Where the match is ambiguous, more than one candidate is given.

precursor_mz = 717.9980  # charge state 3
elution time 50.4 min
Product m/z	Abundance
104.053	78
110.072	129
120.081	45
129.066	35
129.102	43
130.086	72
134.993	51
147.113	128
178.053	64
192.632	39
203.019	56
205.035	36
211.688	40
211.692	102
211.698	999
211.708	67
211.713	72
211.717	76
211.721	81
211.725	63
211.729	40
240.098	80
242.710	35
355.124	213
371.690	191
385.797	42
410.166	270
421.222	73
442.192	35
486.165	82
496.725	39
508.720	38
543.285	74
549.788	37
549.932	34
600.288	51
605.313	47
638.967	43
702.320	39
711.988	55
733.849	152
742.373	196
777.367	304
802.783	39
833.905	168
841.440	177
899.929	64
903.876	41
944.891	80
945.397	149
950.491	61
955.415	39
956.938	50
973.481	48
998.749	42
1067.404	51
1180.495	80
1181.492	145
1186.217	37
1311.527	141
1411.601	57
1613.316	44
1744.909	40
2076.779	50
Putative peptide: [Gln->pyro-Glu]-QQDMISHDELMVHEETVK - almost certain
Modified residues: cyclisation to pyroglutamate on the N-terminus
Elemental formula: C90H142N24O33S2
Precursor mass error: +5.1 ppm
Species: Homo sapiens
Precursor neutral mass: 2150.972 Da
Explained peaks: {"147.113": "y1", "605.313": "y5", "742.373": "y6", "371.690": "y6 2+", "841.440": "y7", "421.222": "y7 2+", "543.285": "y9 2+", "733.849": "y12 2+", "777.367": "y13 2+", "833.905": "y14 2+", "956.938": "y16 2+", "240.098": "b2", "355.124": "b3", "486.165": "b4", "1067.404": "b9", "1180.495": "b10", "1311.527": "b11", "129.102": "y1-H2O", "130.086": "y1-NH3", "944.891": "b16-H2O 2+", "711.988": "p-H2O 3+", "104.053": "imm M", "110.072": "imm H", "945.397": "b16-H2O 2+ isotope"}

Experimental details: Taxonomy: Homo sapiens. Sample details: strain: U2OS; material: cells; extract: SUMO-modified peptides enriched; method: Q Exactive HF, fractionated; fraction: fraction 1. Cleavage enzyme: trypsin. The technique used to fragment the peptides was HCD.